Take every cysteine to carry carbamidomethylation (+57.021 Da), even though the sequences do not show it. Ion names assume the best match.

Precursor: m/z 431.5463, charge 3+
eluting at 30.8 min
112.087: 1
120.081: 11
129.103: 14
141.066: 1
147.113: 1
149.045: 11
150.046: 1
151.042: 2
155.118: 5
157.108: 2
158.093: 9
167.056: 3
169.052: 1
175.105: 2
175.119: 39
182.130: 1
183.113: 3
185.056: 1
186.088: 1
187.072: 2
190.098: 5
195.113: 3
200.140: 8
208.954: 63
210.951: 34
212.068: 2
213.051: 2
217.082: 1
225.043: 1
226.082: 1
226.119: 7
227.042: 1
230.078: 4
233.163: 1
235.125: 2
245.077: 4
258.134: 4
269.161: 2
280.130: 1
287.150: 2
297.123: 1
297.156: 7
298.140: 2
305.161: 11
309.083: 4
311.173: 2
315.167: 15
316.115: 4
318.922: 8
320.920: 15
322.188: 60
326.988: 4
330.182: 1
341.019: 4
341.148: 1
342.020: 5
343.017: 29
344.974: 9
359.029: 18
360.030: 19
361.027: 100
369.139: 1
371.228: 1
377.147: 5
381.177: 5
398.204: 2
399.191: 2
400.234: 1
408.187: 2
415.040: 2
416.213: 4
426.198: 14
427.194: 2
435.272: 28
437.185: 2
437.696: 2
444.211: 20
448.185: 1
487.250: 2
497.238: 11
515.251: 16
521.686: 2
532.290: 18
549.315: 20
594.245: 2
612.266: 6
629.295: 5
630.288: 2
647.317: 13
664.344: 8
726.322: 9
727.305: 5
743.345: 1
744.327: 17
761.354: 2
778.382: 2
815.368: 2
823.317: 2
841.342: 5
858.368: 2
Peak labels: 175.119 y1, 322.188 y2, 435.272 y3, 549.315 y4, 664.344 y5, 778.382 y6, 200.140 b2, 315.167 b3, 444.211 b4, 515.251 b5, 629.295 b6, 858.368 b8, 157.108 y1-H2O, 158.093 y1-NH3, 305.161 y2-NH3, 532.290 y4-NH3, 647.317 y5-NH3, 761.354 y6-NH3, 416.213 y7-H2O^2+, 182.130 b2-H2O, 183.113 b2-NH3, 297.156 b3-H2O, 298.140 b3-NH3, 426.198 b4-H2O, 497.238 b5-H2O, 612.266 b6-NH3, 841.342 b8-NH3, 487.250 a5, 186.088 internal-AN, 187.072 internal-AD, 217.082 internal-DE-CO, 230.078 internal-ND, 245.077 internal-DE, 316.115 internal-ADE, 112.087 imm(R-NH3), 120.081 imm(F)
Possible identities:
- KADEANDNLFR (confidence 99%)
Modified residues: none | Formula: C54H85N17O20 | Calculated mass: 1291.6157 Da | From protein: Interferon-induced protein with tetratricopeptide repeats 2 (IFIT2, P09913) | Protein positions: 325-335 | Protein's organism: Homo sapiens | Order not shown by the fragments: K1-A2

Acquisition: The biological source of the sample is Homo sapiens. The digest was prepared with trypsin. Frag. method: HCD.